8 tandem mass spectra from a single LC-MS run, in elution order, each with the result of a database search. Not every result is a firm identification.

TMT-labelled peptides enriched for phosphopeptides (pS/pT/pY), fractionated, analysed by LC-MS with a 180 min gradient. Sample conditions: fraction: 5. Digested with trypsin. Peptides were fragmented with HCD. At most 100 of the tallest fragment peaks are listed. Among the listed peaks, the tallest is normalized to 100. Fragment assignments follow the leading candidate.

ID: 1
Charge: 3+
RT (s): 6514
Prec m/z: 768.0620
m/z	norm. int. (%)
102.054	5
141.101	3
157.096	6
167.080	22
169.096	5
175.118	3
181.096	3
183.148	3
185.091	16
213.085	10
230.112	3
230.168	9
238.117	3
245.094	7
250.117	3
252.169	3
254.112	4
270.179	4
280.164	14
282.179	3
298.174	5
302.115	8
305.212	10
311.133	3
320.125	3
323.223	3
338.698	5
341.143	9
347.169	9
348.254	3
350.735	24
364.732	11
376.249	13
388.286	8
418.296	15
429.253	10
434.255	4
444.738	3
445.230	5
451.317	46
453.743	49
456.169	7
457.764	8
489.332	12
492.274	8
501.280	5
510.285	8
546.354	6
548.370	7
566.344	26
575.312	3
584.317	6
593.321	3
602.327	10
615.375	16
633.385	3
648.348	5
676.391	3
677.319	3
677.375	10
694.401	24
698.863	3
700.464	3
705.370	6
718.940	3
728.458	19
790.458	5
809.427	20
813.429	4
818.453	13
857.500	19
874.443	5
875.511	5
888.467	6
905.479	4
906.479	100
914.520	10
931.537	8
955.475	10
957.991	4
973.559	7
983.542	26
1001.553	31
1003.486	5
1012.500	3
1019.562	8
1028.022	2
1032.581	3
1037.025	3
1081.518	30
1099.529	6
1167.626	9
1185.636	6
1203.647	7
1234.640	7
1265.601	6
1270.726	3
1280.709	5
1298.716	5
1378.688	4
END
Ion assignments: no assignments
Suggested sequence: unassigned

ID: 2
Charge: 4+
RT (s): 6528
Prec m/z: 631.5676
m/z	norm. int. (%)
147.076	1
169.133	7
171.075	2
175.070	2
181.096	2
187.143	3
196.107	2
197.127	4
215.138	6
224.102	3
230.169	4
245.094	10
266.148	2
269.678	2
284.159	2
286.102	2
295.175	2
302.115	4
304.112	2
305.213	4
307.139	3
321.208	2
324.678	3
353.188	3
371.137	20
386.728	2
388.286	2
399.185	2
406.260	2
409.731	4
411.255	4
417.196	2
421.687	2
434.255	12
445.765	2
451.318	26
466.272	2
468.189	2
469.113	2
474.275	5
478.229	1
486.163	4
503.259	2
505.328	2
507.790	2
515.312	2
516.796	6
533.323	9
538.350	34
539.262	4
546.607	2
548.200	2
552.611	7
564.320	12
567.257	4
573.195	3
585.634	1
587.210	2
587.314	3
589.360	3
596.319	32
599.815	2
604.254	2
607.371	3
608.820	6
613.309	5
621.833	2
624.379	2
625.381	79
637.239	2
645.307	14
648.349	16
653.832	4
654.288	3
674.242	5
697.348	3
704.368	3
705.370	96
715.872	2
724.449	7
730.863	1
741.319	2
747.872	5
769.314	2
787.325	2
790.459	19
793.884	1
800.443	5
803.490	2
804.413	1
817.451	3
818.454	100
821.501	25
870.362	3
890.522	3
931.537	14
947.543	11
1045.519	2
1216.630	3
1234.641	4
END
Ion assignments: {"451.318": "y1", "538.350": "y2", "269.678": "y2^2+", "625.381": "y3", "724.449": "y4", "821.501": "y5", "411.255": "y5^2+", "1045.519": "y7", "645.307": "y9^2+", "434.255": "b1", "533.323": "b2", "648.349": "b3", "705.370": "b4", "818.454": "b5", "931.537": "b6", "1234.641": "b9", "607.371": "y3-18", "803.490": "y5-18", "890.522": "y6-98", "445.765": "y6-98^2+", "947.543": "y7-98", "474.275": "y7-98^2+", "596.319": "y9-98^2+", "613.309": "y9-64^2+", "653.832": "y10-98^2+", "697.348": "y11-98^2+", "747.872": "y12-98^2+", "804.413": "y13-98^2+", "515.312": "b2-18", "800.443": "b5-18", "1216.630": "b9-18", "406.260": "a1", "505.328": "a2", "790.459": "a5", "147.076": "SS-28 internal", "169.133": "PV-28 internal", "175.070": "SS internal", "187.143": "LT-28 internal", "197.127": "PV internal", "215.138": "LT internal", "245.094": "PM(ox) internal", "266.148": "PVS-18 internal", "284.159": "PVS internal", "286.102": "TSD-18 internal", "302.115": "PM(ox)G internal", "304.112": "TSD internal", "417.196": "LTSD internal", "469.113": "PM(ox)GS(ph) internal", "305.213": "whole tag"}
Suggested sequence: (tmtpro)-EVDGLLTSDPM(ox)GS(ph)PVSSK(tmtpro)
Confidence: 0.99
Alternatives: -
Calculated mass: 2522.2472 Da
Precursor mass error: -2.4 ppm

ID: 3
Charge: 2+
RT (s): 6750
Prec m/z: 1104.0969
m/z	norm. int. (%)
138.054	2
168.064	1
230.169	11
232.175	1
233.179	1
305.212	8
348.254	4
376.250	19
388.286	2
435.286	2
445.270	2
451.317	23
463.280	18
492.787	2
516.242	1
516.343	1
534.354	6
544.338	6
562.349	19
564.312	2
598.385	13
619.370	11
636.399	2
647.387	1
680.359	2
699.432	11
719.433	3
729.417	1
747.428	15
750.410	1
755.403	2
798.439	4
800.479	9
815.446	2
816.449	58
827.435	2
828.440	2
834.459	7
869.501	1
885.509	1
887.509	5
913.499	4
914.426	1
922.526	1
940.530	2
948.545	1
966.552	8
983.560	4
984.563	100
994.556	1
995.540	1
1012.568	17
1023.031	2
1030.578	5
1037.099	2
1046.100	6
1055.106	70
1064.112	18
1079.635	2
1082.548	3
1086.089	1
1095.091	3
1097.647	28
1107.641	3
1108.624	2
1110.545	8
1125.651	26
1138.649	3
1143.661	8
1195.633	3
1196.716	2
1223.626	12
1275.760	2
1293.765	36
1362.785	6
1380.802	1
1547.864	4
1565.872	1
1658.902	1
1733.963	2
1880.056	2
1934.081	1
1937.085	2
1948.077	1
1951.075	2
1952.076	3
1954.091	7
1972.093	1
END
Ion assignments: {"451.317": "y1", "598.385": "y2", "699.432": "y3", "800.479": "y4", "887.509": "y5", "984.563": "y6", "1097.647": "y7", "1196.716": "y8", "1293.765": "y9", "647.387": "y9^2+", "376.250": "b1", "463.280": "b2", "562.349": "b3", "619.370": "b4", "747.428": "b5", "914.426": "b6", "1110.545": "b8", "1223.626": "b9", "869.501": "y5-18", "966.552": "y6-18", "1079.635": "y7-18", "1275.760": "y9-18", "1362.785": "y10-98", "1547.864": "y12-98", "1733.963": "y14-98", "445.270": "b2-18", "544.338": "b3-18", "729.417": "b5-18", "816.449": "b6-98", "913.499": "b7-98", "1012.568": "b8-98", "1125.651": "b9-98", "1658.902": "b14-98", "348.254": "a1", "435.286": "a2", "534.354": "a3", "719.433": "a5", "1082.548": "a8", "1195.633": "a9", "1055.106": "precursor-98^2+", "1095.091": "precursor-18^2+", "305.212": "whole tag"}
Suggested sequence: (tmtpro)-ASVGQS(ph)PVLPSTTFK(tmtpro)
Confidence: 0.99
Alternatives: -
Calculated mass: 2206.1896 Da
Precursor mass error: -4.7 ppm

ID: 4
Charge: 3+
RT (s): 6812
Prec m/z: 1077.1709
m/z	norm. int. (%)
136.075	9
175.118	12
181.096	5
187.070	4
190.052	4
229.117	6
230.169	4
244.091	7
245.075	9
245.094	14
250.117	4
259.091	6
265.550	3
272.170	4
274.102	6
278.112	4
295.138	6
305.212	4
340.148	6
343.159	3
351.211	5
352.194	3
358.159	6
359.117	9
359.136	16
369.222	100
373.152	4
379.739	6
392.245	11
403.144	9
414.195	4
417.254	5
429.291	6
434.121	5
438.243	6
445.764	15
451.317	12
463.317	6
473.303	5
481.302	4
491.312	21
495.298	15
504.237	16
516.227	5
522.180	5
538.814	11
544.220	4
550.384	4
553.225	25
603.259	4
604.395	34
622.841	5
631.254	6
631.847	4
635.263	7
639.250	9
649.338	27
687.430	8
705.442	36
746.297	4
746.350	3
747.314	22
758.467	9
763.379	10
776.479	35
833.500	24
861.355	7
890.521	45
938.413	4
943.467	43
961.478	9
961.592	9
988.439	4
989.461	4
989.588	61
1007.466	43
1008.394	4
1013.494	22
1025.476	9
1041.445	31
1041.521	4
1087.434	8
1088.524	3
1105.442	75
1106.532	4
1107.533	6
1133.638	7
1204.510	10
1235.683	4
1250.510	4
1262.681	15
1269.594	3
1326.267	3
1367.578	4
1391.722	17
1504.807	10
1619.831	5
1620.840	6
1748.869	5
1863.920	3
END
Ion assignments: {"175.118": "y1", "272.170": "y2", "369.222": "y3", "747.314": "y6", "861.355": "y7", "1008.394": "y8", "1105.442": "y9", "553.225": "y9^2+", "1204.510": "y10", "1367.578": "y11", "392.245": "b1", "491.312": "b2", "604.395": "b3", "705.442": "b4", "776.479": "b5", "833.500": "b6", "890.521": "b7", "989.588": "b8", "1133.638": "b10", "1262.681": "b11", "1391.722": "b12", "1504.807": "b13", "1619.831": "b14", "1748.869": "b15", "351.211": "y3-18", "352.194": "y3-17", "438.243": "y4-98", "649.338": "y6-98", "763.379": "y7-98", "1007.466": "y9-98", "1041.445": "y9-64", "1087.434": "y9-18", "504.237": "y9-98^2+", "544.220": "y9-18^2+", "1106.532": "y10-98", "1269.594": "y11-98", "473.303": "b2-18", "687.430": "b4-18", "758.467": "b5-18", "463.317": "a2", "961.592": "a8", "187.070": "GE internal", "229.117": "LD internal", "244.091": "EN internal", "245.075": "DE internal", "245.094": "PM(ox) internal", "250.117": "NY-28 internal", "259.091": "EE internal", "274.102": "SGE internal", "278.112": "NY internal", "340.148": "ELD-18 internal", "358.159": "ELD internal", "359.117": "DEN internal", "359.136": "PM(ox)N internal", "403.144": "SGEE internal", "522.180": "DENY internal", "136.075": "Imm-Y", "305.212": "whole tag", "1620.840": "b14 isotope"}
Suggested sequence: (tmtpro)-SVLTAGGVSGEELDENYVPM(ox)NPNS(ph)PPR
Confidence: 0.99
Alternatives: -
Calculated mass: 3228.4971 Da
Precursor mass error: -1.9 ppm

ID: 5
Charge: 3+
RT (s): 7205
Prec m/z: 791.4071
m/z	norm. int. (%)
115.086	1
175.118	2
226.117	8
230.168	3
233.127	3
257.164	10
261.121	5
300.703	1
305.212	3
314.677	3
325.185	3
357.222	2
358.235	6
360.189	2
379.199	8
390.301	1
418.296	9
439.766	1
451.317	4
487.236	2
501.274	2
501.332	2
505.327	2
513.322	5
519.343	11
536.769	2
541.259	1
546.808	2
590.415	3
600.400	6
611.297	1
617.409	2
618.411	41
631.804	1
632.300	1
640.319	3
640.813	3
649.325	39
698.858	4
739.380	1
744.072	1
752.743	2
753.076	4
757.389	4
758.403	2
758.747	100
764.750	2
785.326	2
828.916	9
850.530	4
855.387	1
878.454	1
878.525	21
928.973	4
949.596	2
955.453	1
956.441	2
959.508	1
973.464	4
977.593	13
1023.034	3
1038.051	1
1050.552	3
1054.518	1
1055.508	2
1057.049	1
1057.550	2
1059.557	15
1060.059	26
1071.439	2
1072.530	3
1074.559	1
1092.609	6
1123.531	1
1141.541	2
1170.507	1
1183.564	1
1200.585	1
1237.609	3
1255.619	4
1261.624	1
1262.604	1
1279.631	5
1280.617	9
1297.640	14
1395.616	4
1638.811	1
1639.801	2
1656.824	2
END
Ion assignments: {"175.118": "y1", "611.297": "y4", "1071.439": "y8", "1170.507": "y9", "1395.616": "y11", "418.296": "b1", "519.343": "b2", "618.411": "b3", "878.525": "b5", "977.593": "b6", "959.508": "b14^2+", "357.222": "y3-98", "513.322": "y4-98", "257.164": "y4-98^2+", "314.677": "y5-98^2+", "757.389": "y6-98", "379.199": "y6-98^2+", "973.464": "y8-98", "487.236": "y8-98^2+", "1072.530": "y9-98", "536.769": "y9-98^2+", "1200.585": "y10-98", "1297.640": "y11-98", "649.325": "y11-98^2+", "698.858": "y12-98^2+", "1656.824": "y14-98", "828.916": "y14-98^2+", "878.454": "y15-98^2+", "928.973": "y16-98^2+", "501.332": "b2-18", "600.400": "b3-18", "1050.552": "b16-98^2+", "390.301": "a1", "590.415": "a3", "850.530": "a5", "949.596": "a6", "758.747": "precursor-98^3+", "226.117": "PQ internal", "233.127": "PY-28 internal", "261.121": "PY internal", "325.185": "VPQ internal", "360.189": "VPY internal", "541.259": "PQVTD internal", "305.212": "whole tag"}
Suggested sequence: (tmtpro)-LTVPYVPQVTDEDRLS(ph)R
Confidence: 0.98
Alternatives: -
Calculated mass: 2371.2109 Da
Precursor mass error: -4.8 ppm

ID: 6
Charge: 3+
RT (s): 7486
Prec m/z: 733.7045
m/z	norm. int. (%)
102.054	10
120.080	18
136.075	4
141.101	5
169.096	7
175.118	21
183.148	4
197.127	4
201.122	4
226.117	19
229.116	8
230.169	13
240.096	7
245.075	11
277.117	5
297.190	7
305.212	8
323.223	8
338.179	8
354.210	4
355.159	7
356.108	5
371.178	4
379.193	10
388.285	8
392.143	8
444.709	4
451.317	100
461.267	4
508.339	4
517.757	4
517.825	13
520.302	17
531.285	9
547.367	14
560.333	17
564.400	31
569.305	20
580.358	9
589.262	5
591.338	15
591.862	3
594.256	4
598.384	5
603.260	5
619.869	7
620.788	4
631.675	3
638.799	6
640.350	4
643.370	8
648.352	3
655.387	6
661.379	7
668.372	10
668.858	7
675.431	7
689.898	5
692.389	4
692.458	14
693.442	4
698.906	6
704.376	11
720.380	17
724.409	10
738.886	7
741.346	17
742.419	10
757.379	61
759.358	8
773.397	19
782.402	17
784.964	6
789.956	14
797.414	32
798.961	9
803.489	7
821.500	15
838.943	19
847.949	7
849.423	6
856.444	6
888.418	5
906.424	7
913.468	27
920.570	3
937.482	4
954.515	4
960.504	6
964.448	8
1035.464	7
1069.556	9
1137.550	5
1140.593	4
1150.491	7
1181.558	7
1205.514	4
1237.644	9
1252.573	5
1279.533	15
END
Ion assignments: {"451.317": "y1", "564.400": "y2", "692.458": "y3", "821.500": "y4", "920.570": "y5", "759.358": "b4", "906.424": "b5", "1035.464": "b6", "1150.491": "b7", "1279.533": "b8", "675.431": "y3-17", "803.489": "y4-18", "461.267": "b2-98", "560.333": "b3-98", "661.379": "b4-98", "741.346": "b4-18", "888.418": "b5-18", "937.482": "b6-98", "1181.558": "b8-98", "392.143": "FED internal", "102.054": "Imm-E", "120.080": "Imm-F", "305.212": "whole tag"}
Suggested sequence: (tmtpro)-SS(ph)VTFEDEVEQIK(tmtpro)
Confidence: 0.80
Alternatives: (tmtpro)-S(ph)SVTFEDEVEQIK(tmtpro), probability 0.20

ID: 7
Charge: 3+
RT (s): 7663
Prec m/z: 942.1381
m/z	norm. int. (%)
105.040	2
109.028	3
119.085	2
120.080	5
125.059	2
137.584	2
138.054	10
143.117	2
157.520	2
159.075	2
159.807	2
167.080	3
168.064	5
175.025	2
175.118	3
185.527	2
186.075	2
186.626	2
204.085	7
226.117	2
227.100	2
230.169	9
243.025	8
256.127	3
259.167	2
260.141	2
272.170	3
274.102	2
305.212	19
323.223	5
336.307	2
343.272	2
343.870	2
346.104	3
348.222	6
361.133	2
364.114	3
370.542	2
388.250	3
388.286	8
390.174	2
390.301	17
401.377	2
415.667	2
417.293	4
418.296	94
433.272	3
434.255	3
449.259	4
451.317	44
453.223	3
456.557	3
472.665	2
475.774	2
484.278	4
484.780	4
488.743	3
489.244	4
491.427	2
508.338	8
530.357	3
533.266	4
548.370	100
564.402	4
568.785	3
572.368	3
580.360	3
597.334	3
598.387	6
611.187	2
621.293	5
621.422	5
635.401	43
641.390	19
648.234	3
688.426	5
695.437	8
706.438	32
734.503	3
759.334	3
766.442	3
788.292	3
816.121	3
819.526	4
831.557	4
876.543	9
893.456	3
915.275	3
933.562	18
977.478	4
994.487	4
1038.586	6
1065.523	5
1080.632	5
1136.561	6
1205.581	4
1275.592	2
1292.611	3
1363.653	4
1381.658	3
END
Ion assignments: {"451.317": "y1", "548.370": "y2", "635.401": "y3", "706.438": "y4", "819.526": "y5", "876.543": "y6", "933.562": "y7", "1080.632": "y8", "418.296": "b1", "572.368": "b3", "994.487": "b7", "1065.523": "b8", "1136.561": "b9", "1381.658": "b12", "530.357": "y2-18", "688.426": "y4-18", "641.390": "b4-98", "1038.586": "b9-98", "1205.581": "b10-18", "1292.611": "b11-18", "1363.653": "b12-18", "390.301": "a1", "159.075": "SA internal", "256.127": "PSA internal", "274.102": "SAD internal", "346.104": "DM(ox)T-18 internal", "361.133": "SSAD internal", "364.114": "DM(ox)T internal", "120.080": "Imm-F", "305.212": "whole tag"}
Suggested sequence: (tmtpro)-IPGS(ph)PSAAASSADM(ox)TFGGLASPK(tmtpro)
Confidence: 0.90
Alternatives: (tmtpro)-IPGSPS(ph)AAASSADM(ox)TFGGLASPK(tmtpro), probability 0.05
Calculated mass: 2823.4011 Da
Precursor mass error: -3.1 ppm

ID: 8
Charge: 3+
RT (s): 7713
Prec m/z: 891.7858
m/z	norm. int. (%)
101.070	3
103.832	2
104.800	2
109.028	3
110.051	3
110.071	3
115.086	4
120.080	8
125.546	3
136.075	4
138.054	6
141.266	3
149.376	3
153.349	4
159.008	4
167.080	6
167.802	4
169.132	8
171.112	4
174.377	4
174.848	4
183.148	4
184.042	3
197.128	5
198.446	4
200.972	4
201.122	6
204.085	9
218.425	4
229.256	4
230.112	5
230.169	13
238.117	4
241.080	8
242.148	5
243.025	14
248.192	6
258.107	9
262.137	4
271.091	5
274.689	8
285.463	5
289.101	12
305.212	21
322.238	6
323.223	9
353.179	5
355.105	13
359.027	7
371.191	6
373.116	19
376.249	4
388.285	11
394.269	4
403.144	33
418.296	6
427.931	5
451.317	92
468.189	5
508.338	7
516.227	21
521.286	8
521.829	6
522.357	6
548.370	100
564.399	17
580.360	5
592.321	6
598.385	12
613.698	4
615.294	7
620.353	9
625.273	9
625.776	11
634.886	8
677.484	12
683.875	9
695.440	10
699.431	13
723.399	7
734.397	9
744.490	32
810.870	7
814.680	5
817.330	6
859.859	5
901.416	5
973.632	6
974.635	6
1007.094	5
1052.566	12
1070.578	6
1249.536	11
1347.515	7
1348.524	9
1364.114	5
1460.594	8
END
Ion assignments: {"451.317": "y1", "548.370": "y2", "274.689": "y2^2+", "744.490": "y4", "521.286": "b2", "620.353": "b3", "734.397": "b4", "1347.515": "b9", "1460.594": "b10", "1249.536": "b9-98", "353.179": "IQE-18 internal", "371.191": "IQE internal", "101.070": "Imm-Q", "305.212": "whole tag", "1348.524": "b9 isotope"}
Suggested sequence: (tmtpro)-SEVNS(ph)EDSDIQEVLPVPK(tmtpro)
Confidence: 0.65
Alternatives: (tmtpro)-SEVNSEDS(ph)DIQEVLPVPK(tmtpro), probability 0.30